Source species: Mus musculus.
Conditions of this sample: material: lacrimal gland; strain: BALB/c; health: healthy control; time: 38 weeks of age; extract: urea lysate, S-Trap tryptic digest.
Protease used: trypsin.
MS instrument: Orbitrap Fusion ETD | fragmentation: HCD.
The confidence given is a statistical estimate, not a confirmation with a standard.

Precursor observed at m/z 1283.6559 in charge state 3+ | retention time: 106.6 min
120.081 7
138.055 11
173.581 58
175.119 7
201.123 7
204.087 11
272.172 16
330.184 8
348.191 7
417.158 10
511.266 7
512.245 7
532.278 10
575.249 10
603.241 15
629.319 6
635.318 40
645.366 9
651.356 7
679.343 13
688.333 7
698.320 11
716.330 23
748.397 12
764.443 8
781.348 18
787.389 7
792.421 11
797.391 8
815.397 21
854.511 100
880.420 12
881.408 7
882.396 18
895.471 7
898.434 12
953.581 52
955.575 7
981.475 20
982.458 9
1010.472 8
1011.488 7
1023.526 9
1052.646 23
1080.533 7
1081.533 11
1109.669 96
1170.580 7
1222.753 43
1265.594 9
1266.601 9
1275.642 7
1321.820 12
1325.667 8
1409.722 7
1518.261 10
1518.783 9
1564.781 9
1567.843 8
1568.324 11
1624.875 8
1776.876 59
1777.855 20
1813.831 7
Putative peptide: TGEEWLVTVQDTEAHVPDVYEEVLGVVPITTLGPR
Certainty: 90%
Not ruled out: none
Modifications: none
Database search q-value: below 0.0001
Species: Mus musculus
Measured neutral mass: 3847.946 Da
Residues the ladder does not order: T1-E4, T8-V16, P17-E22, P28-G33
Annotation: y1 (175.119), VT internal (201.123), y2 (272.172), b4 (417.158), a5 (575.249), b5 (603.241), a6 (688.333), b6-H2O (698.320), b6 (716.330), b7-H2O (797.391), b7 (815.397), y8 (854.511), b16^2 (898.434), y9 (953.581), y10 (1052.646), y11 (1109.669), y12 (1222.753), y13 (1321.820), b16-H2O (1777.855)